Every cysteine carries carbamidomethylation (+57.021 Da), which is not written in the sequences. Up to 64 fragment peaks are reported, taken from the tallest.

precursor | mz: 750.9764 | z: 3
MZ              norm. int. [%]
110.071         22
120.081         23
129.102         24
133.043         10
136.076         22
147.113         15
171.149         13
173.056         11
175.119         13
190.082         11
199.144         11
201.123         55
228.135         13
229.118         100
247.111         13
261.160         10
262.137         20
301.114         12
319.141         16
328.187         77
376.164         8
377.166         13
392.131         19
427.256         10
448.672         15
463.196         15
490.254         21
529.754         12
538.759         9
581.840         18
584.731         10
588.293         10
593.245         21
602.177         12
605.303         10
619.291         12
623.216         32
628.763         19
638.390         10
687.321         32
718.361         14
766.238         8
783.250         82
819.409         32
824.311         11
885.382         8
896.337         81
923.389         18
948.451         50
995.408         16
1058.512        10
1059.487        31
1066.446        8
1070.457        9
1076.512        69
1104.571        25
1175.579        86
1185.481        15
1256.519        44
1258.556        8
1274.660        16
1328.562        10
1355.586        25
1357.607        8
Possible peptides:
1. DGQEEQHVFDAVICCSGHY	0.99
Modifications: only the fixed ones
Calculated mass: 2249.9106 Da
Cleavages seen: 13 of 18
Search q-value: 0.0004
Observed mass: 2249.907 Da
Residues the ladder does not order: D1-G2, E4-H7, H18-Y19
Peak identities: 110.07 (imm H), 120.08 (imm F), 133.04 (imm C(cam)), 136.08 (imm Y), 173.06 (b(2)), 301.11 (b(3)), 319.14 (y(2)), 376.16 (y(3)), 392.13 (y(6)²⁺), 448.67 (y(7)²⁺), 463.20 (y(4)), 584.73 (b(10)-NH3²⁺), 593.25 (b(10)²⁺), 623.22 (y(5)), 628.76 (b(11)²⁺), 783.25 (y(6)), 824.31 (b(7)), 896.34 (y(7)), 923.39 (b(8)), 995.41 (y(8)), 1066.45 (y(9)), 1070.46 (b(9)), 1185.48 (b(10)), 1256.52 (b(11)), 1328.56 (y(11)), 1355.59 (b(12))

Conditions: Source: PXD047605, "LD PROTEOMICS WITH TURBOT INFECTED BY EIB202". The sample was prepared from Scophthalmus maximus. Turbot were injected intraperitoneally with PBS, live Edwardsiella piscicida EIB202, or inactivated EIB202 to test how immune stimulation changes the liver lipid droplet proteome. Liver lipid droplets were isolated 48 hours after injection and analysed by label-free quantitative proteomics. The sample: material: liver lipid droplets; time: 48 hours post-injection; treatment: PBS injection (control). Digestion of the proteins employed trypsin. Tandem mass spectra were obtained on Q Exactive HF by means of HCD fragmentation.